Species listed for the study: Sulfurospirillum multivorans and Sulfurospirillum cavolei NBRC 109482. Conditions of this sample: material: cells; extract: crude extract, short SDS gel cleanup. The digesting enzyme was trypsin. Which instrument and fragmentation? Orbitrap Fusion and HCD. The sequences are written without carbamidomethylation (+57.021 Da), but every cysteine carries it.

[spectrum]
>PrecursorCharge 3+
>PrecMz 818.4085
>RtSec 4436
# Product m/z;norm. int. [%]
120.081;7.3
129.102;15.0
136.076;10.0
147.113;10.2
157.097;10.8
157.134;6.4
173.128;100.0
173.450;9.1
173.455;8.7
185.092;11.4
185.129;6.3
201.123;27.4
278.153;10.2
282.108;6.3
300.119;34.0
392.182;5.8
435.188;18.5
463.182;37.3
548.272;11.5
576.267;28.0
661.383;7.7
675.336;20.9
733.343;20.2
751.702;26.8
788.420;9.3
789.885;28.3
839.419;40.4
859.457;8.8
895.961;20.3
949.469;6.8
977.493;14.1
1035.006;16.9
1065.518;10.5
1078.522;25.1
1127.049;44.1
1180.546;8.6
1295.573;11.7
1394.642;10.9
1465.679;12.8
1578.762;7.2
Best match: TVPSDYIVLAVDDSAMDRNIMK 99%
Modifications: none | Precursor mass error: +2.4 ppm | Cleavages seen: 15 of 21 | Source protein: histidine kinase (cheA, A0AA86AL82) | Taxon: Sulfurospirillum multivorans | Precursor neutral mass: 2452.204 Da
Peak annotations: 129.102: y1-H2O, 136.076: immonium Y, 147.113: y1, 157.097: internal PS-CO, 157.134: internal LA-CO, 173.128: a2, 185.092: internal PS, 185.129: internal LA, 201.123: b2, 278.153: y2, 282.108: internal PSD-H2O, 300.119: internal PSD, 392.182: internal DYI, 463.182: internal PSDY, 576.267: internal PSDYI, 661.383: y5, 675.336: internal PSDYIV, 733.343: y13(2+), 751.702: y20(3+), 789.885: y14(2+), 839.419: y15(2+), 895.961: y16(2+), 977.493: y17(2+), 1035.006: y18(2+), 1065.518: y9, 1078.522: y19(2+), 1127.049: y20(2+), 1180.546: y10, 1295.573: y11, 1394.642: y12, 1465.679: y13, 1578.762: y14